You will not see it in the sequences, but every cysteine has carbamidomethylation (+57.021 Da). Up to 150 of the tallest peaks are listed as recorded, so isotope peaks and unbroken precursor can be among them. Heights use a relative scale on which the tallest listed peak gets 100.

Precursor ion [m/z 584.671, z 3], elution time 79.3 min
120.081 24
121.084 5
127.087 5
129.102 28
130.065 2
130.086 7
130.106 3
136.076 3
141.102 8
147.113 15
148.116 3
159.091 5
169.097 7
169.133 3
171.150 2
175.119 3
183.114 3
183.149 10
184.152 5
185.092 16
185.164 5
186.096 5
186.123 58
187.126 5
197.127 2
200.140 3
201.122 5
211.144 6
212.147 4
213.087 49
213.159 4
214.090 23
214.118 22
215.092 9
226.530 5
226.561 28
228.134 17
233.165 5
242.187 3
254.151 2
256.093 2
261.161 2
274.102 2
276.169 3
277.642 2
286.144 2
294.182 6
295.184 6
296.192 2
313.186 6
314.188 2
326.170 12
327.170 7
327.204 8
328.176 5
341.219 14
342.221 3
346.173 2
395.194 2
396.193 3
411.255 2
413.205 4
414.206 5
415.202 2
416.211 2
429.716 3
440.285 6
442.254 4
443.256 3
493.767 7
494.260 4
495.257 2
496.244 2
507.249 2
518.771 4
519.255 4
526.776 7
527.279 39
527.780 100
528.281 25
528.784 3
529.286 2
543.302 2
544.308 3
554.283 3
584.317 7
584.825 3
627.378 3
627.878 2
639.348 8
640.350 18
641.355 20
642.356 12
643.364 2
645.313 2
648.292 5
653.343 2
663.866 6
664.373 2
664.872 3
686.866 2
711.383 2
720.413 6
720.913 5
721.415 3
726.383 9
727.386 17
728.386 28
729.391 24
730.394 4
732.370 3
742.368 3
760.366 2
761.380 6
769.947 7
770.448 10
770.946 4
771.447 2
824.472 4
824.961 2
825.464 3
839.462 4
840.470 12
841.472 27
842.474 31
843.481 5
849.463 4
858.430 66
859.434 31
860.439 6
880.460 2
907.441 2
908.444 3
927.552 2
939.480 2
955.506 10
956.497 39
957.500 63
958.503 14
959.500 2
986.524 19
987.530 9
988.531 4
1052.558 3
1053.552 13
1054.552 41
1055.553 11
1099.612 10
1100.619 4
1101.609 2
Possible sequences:
- NVVLNLLKPIEENTR (confidence 99%)
Intensity explained: 25% | Bonds covered: 11 of 14 | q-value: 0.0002 | Measured neutral mass: 1750.991 Da
Ions assigned: 858.430 [y7] | 186.123 [a2] | 859.434 [y7 M+1] | 214.118 [b2] | 986.524 [y8] | 341.219 [internal LNL] | 770.448 [y13²⁺ M+1] | 1099.612 [y9] | 987.530 [y8 M+1] | 327.204 [internal VLN] | 769.947 [y13²⁺] | 493.767 [y8²⁺] | 720.413 [y12²⁺] | 761.380 [y6] | 860.439 [y7 M+2] | 313.186 [b3] | 440.285 [internal VLNL] | 663.866 [y11²⁺] | 720.913 [y12²⁺ M+1] | 648.292 [y5] | 187.126 [a2 M+1] | 1100.619 [y9 M+1] | 519.255 [y4] | 988.531 [y8 M+2] | 770.946 [y13²⁺ M+2] | 664.872 [y11²⁺ M+2] | 342.221 [internal LNL M+1] | 175.119 [y1] | 429.716 [y7²⁺] | 276.169 [y2] | 721.415 [y12²⁺ M+2] | 314.188 [b3 M+1] | 664.373 [y11²⁺ M+1] | 771.447 [y13²⁺ M+3]

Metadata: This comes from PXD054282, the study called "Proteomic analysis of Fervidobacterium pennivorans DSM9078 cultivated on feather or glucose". The sample was taken from Fervidobacterium pennivorans DSM 9078. Experimental condition: strain: DSM 9078; genome: CP003260. The digesting enzyme was trypsin. What were the spectra measured on? Orbitrap Exploris 480.